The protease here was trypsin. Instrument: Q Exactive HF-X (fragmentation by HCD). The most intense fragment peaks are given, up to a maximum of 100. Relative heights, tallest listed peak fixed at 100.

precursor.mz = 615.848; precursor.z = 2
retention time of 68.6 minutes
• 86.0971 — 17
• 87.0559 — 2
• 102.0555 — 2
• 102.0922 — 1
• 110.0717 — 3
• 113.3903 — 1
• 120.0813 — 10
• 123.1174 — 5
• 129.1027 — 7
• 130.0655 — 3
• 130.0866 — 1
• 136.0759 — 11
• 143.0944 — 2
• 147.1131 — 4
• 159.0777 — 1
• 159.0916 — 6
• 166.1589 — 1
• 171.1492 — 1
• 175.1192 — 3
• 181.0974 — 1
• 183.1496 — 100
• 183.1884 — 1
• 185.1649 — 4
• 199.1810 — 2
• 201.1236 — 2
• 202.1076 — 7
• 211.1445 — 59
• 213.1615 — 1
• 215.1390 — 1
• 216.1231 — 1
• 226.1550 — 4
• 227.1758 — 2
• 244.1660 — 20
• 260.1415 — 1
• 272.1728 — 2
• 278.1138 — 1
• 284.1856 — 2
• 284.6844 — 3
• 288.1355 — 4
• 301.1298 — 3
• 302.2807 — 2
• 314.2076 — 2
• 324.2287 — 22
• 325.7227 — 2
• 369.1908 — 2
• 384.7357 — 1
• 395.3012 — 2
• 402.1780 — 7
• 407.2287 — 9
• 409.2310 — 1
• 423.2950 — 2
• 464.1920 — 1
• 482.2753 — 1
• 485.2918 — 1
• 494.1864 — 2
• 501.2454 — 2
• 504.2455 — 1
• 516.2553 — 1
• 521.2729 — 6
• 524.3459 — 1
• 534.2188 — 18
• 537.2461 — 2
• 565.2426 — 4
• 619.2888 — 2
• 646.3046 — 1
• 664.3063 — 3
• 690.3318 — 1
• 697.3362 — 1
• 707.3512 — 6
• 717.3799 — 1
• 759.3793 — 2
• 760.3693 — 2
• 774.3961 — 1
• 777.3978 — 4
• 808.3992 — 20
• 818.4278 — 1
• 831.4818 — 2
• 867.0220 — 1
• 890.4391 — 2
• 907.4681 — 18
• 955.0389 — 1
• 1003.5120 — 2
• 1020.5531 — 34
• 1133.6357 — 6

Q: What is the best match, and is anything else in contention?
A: PILVTWNYPK - 99%

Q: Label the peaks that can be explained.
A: 183.1496 is a2, 211.1445 is b2, 1020.5531 is y8, 324.2287 is b3, 808.3992 is y6, 244.1660 is y2, 907.4681 is y7, 86.0971 is Imm-L/I, 136.0759 is Imm-Y, 407.2287 is y3, 129.1027 is y1-H2O, 402.1780 is int(TWN), 521.2729 is y4, 707.3512 is y5, 159.0916 is Imm-W, 1133.6357 is y9, 565.2426 is int(TWNY), 147.1131 is y1, 288.1355 is int(TW), 226.1550 is y2-H2O, 185.1649 is int(LV-CO), 301.1298 is int(WN), 423.2950 is b4, 395.3012 is a4, 199.1810 is int(IL-CO), 501.2454 is int(VTWN), 227.1758 is int(IL), 87.0559 is Imm-N, 890.4391 is y7-NH3, 201.1236 is int(VT), 314.2076 is int(LVT), 504.2455 is y4-NH3, 690.3318 is y5-NH3, 464.1920 is int(WNY), 130.0866 is y1-NH3, 213.1615 is int(LV), 524.3459 is b5, 278.1138 is int(NY), 260.1415 is int(TW-CO)